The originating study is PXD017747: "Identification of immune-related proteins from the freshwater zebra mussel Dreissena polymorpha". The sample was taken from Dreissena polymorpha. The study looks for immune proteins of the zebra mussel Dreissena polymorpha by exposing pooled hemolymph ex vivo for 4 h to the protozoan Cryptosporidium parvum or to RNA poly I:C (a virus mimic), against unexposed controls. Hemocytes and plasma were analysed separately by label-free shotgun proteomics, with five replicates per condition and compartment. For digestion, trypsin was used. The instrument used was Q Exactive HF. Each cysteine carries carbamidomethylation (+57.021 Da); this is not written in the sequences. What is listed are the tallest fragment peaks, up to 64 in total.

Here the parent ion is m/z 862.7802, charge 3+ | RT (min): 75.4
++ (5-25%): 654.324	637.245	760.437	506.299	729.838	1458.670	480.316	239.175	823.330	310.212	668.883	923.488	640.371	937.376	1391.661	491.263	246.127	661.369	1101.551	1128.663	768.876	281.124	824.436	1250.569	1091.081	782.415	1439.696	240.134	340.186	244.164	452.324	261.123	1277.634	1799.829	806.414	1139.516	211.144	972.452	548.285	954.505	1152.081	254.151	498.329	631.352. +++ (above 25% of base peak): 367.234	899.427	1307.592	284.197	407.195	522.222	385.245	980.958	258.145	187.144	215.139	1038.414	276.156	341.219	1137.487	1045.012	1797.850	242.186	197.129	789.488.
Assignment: unknown